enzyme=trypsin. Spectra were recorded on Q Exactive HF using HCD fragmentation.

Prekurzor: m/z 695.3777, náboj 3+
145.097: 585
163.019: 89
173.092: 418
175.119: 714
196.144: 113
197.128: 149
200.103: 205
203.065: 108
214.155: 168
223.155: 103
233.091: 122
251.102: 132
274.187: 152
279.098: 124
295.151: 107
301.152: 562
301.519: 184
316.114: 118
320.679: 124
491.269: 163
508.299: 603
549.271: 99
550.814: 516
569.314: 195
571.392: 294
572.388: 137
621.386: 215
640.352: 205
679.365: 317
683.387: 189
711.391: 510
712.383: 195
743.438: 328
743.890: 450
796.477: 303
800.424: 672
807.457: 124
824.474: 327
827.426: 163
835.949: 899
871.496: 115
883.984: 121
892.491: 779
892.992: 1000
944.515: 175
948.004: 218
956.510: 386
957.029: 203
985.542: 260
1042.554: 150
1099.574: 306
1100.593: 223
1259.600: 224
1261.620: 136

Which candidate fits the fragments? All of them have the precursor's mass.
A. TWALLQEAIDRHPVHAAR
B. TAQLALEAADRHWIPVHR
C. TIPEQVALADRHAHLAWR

TAQLALEAADRHWIPVHR, labeled B.

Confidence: near certain
Marked peaks: {"892.992": "y15^2+i", "835.949": "y14^2", "892.491": "y15^2", "175.119": "y1", "800.424": "y13^2", "508.299": "y4", "145.097": "a2", "301.152": "b3", "550.814": "y8^2", "743.890": "y12^2", "173.092": "b2", "956.510": "y16^2", "679.365": "y11^2", "948.004": "y16-NH3^2", "621.386": "y5", "200.103": "int AQ", "944.515": "y7", "827.426": "y14-NH3^2", "491.269": "y4-NH3", "1042.554": "parent^2", "197.128": "int PV", "807.457": "y6", "883.984": "y15-NH3^2", "295.151": "y2-NH3"}